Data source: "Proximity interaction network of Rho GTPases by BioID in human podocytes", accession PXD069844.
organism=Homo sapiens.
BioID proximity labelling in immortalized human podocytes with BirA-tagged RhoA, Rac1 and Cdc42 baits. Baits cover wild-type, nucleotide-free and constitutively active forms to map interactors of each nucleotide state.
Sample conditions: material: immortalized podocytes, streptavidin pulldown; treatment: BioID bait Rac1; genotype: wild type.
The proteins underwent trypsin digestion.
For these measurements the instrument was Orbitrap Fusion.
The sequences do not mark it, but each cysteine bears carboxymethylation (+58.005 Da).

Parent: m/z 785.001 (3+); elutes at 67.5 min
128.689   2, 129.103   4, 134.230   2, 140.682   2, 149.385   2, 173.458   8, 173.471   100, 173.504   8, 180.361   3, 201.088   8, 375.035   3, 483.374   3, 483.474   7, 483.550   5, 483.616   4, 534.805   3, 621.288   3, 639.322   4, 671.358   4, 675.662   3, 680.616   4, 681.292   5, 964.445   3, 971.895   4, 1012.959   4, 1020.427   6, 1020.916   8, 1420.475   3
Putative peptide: AEIPCEDEQEQEHNGPLDNK
Confidence: 60%
Neutral mass: 2351.981 Da
Annotated peaks: {"y1-18": 129.103, "b2": 201.088, "y17(3+)": 680.616, "y16(2+)": 971.895, "y17(2+)": 1020.427}